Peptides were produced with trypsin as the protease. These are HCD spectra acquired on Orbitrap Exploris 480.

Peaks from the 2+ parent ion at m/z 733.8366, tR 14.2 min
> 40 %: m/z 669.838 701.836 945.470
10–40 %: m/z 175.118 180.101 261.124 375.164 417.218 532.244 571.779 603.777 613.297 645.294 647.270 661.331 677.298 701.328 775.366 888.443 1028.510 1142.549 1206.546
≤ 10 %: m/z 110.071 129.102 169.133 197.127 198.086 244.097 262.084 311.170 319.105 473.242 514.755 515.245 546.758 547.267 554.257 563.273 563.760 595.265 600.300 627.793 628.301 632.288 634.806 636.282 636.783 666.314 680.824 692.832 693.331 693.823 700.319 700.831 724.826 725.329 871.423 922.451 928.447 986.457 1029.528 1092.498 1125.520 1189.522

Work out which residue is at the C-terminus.
R = arginine.

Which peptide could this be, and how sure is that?
IM[Oxidation]NM[Oxidation]GLKDDNQR, high, 99%

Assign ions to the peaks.
175.118,y1+
197.127,b2-CH4SO+
261.124,b2+
311.170,b3-CH4SO+
319.105,int NM[Oxidation]G
375.164,b3+
417.218,y3+
473.242,y8++
514.755,y9-CH4SO++
532.244,y4+
546.758,y9++
571.779,y10-CH4SO++
595.265,y10-NH3++
603.777,y10++
645.294,y11-CH4SO++
647.270,y5+
677.298,y11++
701.836,p-CH4SO++
724.826,p-H2O++
725.329,p-NH3++
775.366,y6+
871.423,y7-NH3+
888.443,y7+
928.447,y8-NH3+
945.470,y8+
986.457,b9-CH4SO+
1028.510,y9-CH4SO+
1092.498,y9+
1142.549,y10-CH4SO+
1189.522,y10-NH3+
1206.546,y10+